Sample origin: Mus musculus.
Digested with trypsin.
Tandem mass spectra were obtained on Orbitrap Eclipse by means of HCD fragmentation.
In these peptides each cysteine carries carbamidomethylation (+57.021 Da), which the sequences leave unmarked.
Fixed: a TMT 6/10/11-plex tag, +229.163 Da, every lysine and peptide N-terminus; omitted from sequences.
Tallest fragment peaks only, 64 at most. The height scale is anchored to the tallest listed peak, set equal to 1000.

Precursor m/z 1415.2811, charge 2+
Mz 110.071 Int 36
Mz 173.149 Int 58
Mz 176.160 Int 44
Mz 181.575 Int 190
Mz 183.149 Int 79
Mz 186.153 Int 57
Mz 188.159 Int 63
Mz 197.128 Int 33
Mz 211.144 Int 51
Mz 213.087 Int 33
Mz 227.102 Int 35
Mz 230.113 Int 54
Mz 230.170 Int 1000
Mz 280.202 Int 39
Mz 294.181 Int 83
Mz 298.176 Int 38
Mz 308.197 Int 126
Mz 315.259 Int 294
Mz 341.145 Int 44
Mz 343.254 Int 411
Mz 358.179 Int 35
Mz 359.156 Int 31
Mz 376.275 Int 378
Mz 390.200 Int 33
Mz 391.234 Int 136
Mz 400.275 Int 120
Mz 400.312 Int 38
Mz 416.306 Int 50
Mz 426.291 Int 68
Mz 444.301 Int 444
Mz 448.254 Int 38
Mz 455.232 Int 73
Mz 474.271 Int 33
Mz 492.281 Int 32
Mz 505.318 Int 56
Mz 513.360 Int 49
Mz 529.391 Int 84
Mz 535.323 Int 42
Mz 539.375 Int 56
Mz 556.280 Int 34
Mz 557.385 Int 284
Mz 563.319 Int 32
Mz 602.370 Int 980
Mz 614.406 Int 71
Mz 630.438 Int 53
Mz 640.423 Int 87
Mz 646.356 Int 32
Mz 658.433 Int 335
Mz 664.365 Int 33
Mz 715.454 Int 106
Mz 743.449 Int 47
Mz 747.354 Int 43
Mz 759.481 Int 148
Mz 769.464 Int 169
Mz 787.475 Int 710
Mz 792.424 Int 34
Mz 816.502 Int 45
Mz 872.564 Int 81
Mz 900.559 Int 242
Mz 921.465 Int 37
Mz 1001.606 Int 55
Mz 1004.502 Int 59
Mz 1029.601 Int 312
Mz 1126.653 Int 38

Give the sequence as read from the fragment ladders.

Precursor m/z 1415.2811, charge 2+, neutral mass 2828.548 Da.

Here is the y series, read from the C-terminus and starting from water plus a proton (19.018):
y1 376.275: +357.257 = K(+229.16)
y2 505.318: +129.043 = E
y3 602.370: +97.052 = P
y4 715.454: +113.084 = L/I
y5 816.502: +101.048 = T
From the end of the y ladder to the whole peptide (MH+): 2013.05 = an open gap

b series | from N-terminus | start H+ (1.007):
b1 343.254: +342.247 = L/I with the terminal +229.16
b2 444.301: +101.047 = T
b3 557.385: +113.084 = L/I
b4 658.433: +101.048 = T
b5 787.475: +129.042 = E
b6 900.559: +113.084 = L/I
b7 1029.601: +129.042 = E
b8 1126.653: +97.052 = P

b 1126.653 plus y 816.502 differs from the neutral mass plus two protons by 887.41 = an open gap

Partial sequence: LTLTELEP[gap 887.41]TLPEK. L stands for leucine or isoleucine, which have the same mass.

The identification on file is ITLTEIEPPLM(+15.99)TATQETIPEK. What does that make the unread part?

Gap 887.41 -> PLM(+15.99)TATQE (887.406)
Whole peptide: calculated 2828.550 Da, measured 2828.548.

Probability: 99%
Explained peaks: y1 at 376.275, y2 at 505.318, y3 at 602.370, y4 at 715.454, y5 at 816.502, b1 at 343.254, b2 at 444.301, b3 at 557.385, b4 at 658.433, b5 at 787.475, b6 at 900.559, b7 at 1029.601, b8 at 1126.653, b2-H2O at 426.291, b3-H2O at 539.375, b4-H2O at 640.423, b5-H2O at 769.464, a1 at 315.259, a2 at 416.306, a3 at 529.391, a4 at 630.438, a5 at 759.481, a6 at 872.564, a7 at 1001.606, PL-CO internal at 183.149, PL internal at 211.144, EP internal at 227.102, TQ internal at 230.113, PPL internal at 308.197, TQE-H2O internal at 341.145, PLM(+15.99) internal at 358.179, TQE internal at 359.156, PPLM(+15.99) internal at 455.232, PPLM(+15.99)T internal at 556.280, intact tag at 230.170